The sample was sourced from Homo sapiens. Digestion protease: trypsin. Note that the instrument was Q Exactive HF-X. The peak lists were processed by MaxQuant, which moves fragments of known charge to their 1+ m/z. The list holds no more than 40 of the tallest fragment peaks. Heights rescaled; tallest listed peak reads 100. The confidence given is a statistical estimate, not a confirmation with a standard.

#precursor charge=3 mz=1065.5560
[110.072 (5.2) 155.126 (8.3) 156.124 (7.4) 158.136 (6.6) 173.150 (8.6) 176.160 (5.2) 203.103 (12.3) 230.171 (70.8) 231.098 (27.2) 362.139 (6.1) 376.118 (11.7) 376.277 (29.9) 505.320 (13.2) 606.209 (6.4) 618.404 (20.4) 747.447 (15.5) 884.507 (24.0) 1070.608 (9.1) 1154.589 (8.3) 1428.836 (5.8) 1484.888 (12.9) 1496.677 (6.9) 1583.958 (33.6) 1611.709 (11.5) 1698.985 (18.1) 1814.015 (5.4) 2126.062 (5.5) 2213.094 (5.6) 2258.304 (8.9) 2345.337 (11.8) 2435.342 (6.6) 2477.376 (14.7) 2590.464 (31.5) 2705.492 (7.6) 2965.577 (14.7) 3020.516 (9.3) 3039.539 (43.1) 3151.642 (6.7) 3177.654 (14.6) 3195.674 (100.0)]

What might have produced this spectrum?
TEMEDLMSSK[TMT6plex]DDVGK[TMT6plex]SVHELEK[TMT6plex]
Confidence: near certain
Other candidates: nothing close

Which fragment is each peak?
376.277 is y1, 505.320 is y2, 618.404 is y3, 747.447 is y4, 884.507 is y5, 1070.608 is y7, 1484.888 is y9, 1583.958 is y10, 1698.985 is y11, 1814.015 is y12, 2258.304 is y14, 2345.337 is y15, 231.098 is b2, 362.139 is b3, 606.209 is b5, 1496.677 is b11, 1611.709 is b12, 203.103 is a2, 376.118 is int. MED, 110.072 is immonium H, 230.171 is cleaved tag

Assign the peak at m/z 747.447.
The signal at m/z 747.447 is annotated y4: the last 4 residues (ELEK), charge 1+.

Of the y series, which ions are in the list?
y1, y2, y3, y4, y5, y7, y9, y10, y11, y12, y14 and y15.

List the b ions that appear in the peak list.
b2, b3, b5, b11 and b12.

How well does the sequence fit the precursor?
m/z calculated: 1065.5558. Resulting error: +0.2 ppm.